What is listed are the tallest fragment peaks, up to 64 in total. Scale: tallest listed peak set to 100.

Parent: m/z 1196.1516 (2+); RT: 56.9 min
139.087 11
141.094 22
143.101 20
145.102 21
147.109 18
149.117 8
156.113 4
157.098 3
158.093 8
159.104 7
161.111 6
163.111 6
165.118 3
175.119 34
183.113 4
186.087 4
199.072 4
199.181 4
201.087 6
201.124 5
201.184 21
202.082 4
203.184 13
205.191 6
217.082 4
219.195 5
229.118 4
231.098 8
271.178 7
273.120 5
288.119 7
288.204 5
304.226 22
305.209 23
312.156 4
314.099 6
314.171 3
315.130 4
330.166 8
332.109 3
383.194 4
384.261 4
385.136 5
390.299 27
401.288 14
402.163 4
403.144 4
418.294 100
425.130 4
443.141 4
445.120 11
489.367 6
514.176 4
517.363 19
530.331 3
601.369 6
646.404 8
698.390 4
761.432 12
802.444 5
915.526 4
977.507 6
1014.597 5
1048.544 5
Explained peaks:
175.12,y1
288.20,y2
401.29,y3
530.33,y4
601.37,y5
802.44,y7
915.53,y8
1014.60,y9
418.29,b1
517.36,b2
646.40,b3
761.43,b4
977.51,b6
1048.54,b7
158.09,y1-NH3
271.18,y2-NH3
384.26,y3-NH3
698.39,y6-NH3
390.30,a1
489.37,a2
183.11,internal-VT-H2O
186.09,internal-NA
199.07,internal-SE-H2O
201.09,internal-EA
201.12,internal-VT
202.08,internal-SN
217.08,internal-SE
229.12,internal-VE
231.10,internal-TE
273.12,internal-SNA
288.12,internal-SEA
312.16,internal-VTE-H2O
314.10,internal-EDS-H2O
314.17,internal-AEL
315.13,internal-NAE
330.17,internal-VTE
332.11,internal-EDS
402.16,internal-SNAE
403.14,internal-DSEA
305.21,whole tag
Rank 1: [+304.2054]-IVEDSEAVTEVLSNAELLR
ID confidence: very strong, 99%
Other possibilities: -
Mass error: +1.6 ppm; Explained intensity: 63%; Bond coverage: 14 of 18; Source protein: 26S proteasome non-ATPase regulatory subunit 5 (Psmd5, G3V8G2); Residues: 110-128; Measured neutral mass: 2390.289 Da; Order not fixed by the main ion series: S5-E6, V8-E10, S13-N14

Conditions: Species of origin: Rattus rattus. Experimental condition: material: INS-1E insulinoma cells; strain: INS-1E. Proteolysis was carried out with trypsin. MS instrument: LTQ Orbitrap Velos | fragmentation: HCD.